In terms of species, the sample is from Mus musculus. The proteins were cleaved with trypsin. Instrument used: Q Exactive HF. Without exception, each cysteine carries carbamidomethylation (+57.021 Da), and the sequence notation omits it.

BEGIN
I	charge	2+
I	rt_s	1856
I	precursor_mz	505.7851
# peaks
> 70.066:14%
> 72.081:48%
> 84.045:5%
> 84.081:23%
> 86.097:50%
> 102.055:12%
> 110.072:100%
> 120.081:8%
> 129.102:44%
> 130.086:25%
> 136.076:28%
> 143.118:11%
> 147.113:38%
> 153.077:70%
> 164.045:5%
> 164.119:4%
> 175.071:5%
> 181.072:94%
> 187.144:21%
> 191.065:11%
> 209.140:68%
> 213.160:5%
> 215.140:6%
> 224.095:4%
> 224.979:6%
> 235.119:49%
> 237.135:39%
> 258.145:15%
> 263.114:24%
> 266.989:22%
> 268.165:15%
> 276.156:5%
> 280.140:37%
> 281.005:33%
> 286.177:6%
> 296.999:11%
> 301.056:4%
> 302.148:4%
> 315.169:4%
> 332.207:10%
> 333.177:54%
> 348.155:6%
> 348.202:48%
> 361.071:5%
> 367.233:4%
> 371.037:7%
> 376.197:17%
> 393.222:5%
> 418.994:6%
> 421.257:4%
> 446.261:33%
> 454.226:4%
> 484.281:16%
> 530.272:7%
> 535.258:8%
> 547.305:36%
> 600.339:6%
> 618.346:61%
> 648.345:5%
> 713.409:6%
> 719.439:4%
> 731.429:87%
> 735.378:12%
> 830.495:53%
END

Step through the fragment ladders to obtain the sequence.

Since the precursor at m/z 505.7851 has charge 2+, its neutral mass is 1009.556 Da.

y series, C-terminal residue first, counted from water plus a proton (19.018):
y1 147.113: +128.095 = K
y2 276.156: +129.043 = E
y3 333.177: +57.021 = G
y4 446.261: +113.084 = L/I
y5 547.305: +101.044 = T
y6 618.346: +71.041 = A
y7 731.429: +113.083 = L/I
y8 830.495: +99.066 = V
Step from the final y ion to the whole peptide (MH+): 180.07 = H with the terminal +43.01

b ions in order from the N-terminus, measured from a proton (1.007):
b1 181.072: +180.065 = H with the terminal +43.01
b2 280.140: +99.068 = V
b3 393.222: +113.082 = L/I

The peptide assignment is (+43.01)-HVLATLGEK, for which the calculated mass is 1009.556 Da. The mass differences alone cannot distinguish L from I.

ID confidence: highly likely, 90%
Explained peaks: 147.113 is y1 +K; 276.156 is y2 +E; 333.177 is y3 +G; 446.261 is y4 +L; 547.305 is y5 +T; 618.346 is y6 +A; 731.429 is y7 +L; 830.495 is y8 +V; 181.072 is b1 +(+43.01)-H; 280.140 is b2 +V; 393.222 is b3 +L; 129.102 is y1-H2O; 130.086 is y1-NH3; 258.145 is y2-H2O; 315.169 is y3-H2O; 600.339 is y6-H2O; 153.077 is a1; 187.144 is internal TL-CO; 213.160 is internal VL; 215.140 is internal TL; 268.165 is internal LAT-H2O; 286.177 is internal LAT; 72.081 is imm. V; 84.045 is imm. E-H2O; 84.081 is imm. K-NH3; 86.097 is imm. L/I; 102.055 is imm. E; 110.072 is imm. H